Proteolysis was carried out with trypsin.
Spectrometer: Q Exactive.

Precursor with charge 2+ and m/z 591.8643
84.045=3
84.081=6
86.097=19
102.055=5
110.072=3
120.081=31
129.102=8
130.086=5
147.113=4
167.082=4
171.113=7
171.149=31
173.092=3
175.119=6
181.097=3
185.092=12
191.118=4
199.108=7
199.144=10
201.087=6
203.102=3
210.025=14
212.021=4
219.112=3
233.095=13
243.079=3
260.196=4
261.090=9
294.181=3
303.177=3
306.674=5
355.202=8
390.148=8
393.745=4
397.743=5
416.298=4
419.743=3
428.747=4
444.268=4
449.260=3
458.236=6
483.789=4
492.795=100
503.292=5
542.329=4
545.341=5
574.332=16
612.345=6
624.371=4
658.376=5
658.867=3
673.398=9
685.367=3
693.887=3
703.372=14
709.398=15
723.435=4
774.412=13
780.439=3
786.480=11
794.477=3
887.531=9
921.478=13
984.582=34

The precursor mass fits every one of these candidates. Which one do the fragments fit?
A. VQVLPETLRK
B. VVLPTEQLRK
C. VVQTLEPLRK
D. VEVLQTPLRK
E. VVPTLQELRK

The answer is E, VVPTLQELRK.

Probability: 99%
Ions assigned: 147.113 y1+ +K, 416.298 y3+ +LR, 545.341 y4+ +E, 673.398 y5+ +Q, 786.480 y6+ +L, 393.745 y6++, 887.531 y7+ +T, 444.268 y7++, 984.582 y8+ +P, 492.795 y8++, 542.329 y9++ +V, 199.144 b2+ +VV, 129.102 y1-H2O+, 130.086 y1-NH3+, 483.789 y8-H2O++, 171.149 a2+, 171.113 PT-CO internal, 181.097 PT-H2O internal, 199.108 PT internal, 84.045 imm(E-H2O), 84.081 imm(K-NH3), 86.097 imm(L/I), 102.055 imm(E)
Probably mixed in: EMFAEATVQR (2+), giving 175.119 y1+, 261.090 b2+, 303.177 y2+, 503.292 y4+, 574.332 y5+, 703.372 y6+, 774.412 y7+, 921.478 y8+